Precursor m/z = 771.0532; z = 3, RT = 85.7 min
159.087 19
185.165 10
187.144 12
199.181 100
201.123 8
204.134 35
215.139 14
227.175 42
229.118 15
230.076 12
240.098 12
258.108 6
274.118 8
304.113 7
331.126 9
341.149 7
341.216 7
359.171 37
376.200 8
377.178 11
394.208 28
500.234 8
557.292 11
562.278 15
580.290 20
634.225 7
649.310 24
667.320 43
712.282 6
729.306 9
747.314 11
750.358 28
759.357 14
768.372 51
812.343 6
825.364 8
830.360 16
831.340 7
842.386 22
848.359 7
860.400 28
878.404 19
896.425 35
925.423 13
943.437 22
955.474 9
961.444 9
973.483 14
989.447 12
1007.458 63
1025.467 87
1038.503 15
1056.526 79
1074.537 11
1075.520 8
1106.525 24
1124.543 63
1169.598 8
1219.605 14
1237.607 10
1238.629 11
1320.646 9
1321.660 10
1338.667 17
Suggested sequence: LINDTSDTLTLVEQTSWW[Trp->Kynurenin]GK
Confidence: probable
Modified residues: oxidation to kynurenine on W18
Share of listed intensity explained: 79%
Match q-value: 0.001
Peak identities:
159.087 19 n/a
185.165 10 n/a
187.144 12 internal-TL-CO
199.181 100 a2
201.123 8 internal-VE-CO
204.134 35 y2
215.139 14 internal-TL
227.175 42 b2
229.118 15 internal-VE
230.076 12 internal-ND
240.098 12 internal-EQ-H2O
258.108 6 internal-EQ
274.118 8 internal-SW
304.113 7 internal-DTS
331.126 9 internal-NDT
341.149 7 n/a
341.216 7 b3
359.171 37 n/a
376.200 8 y3-H2O
377.178 11 y3-NH3
394.208 28 y3
500.234 8 n/a
557.292 11 b5
562.278 15 y4-H2O
580.290 20 y4
634.225 7 n/a
649.310 24 y5-H2O
667.320 43 y5
712.282 6 n/a
729.306 9 n/a
747.314 11 n/a
750.358 28 y6-H2O
759.357 14 b7
768.372 51 y6
812.343 6 n/a
825.364 8 n/a
830.360 16 n/a
831.340 7 n/a
842.386 22 b8-H2O
848.359 7 n/a
860.400 28 b8
878.404 19 n/a
896.425 35 y7
925.423 13 n/a
943.437 22 n/a
955.474 9 b9-H2O
961.444 9 n/a
973.483 14 b9
989.447 12 n/a
1007.458 63 y8-H2O
1025.467 87 y8
1038.503 15 n/a
1056.526 79 b10-H2O
1074.537 11 b10
1075.520 8 n/a
1106.525 24 y9-H2O
1124.543 63 y9
1169.598 8 b11-H2O
1219.605 14 y10-H2O
1237.607 10 n/a
1238.629 11 n/a
1320.646 9 y11-H2O
1321.660 10 y11-H2O 13C
1338.667 17 y11

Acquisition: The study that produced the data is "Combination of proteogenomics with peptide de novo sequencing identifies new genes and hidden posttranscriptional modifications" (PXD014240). The biological material was derived from Sordaria macrospora. Sample details: strain: R19027 (wild type); genotype: wild type; genome: PRJNA391581; material: mycelium; time: 7 days; medium: BMM liquid medium; method: trypsin digestion, pH 8. Protease: trypsin.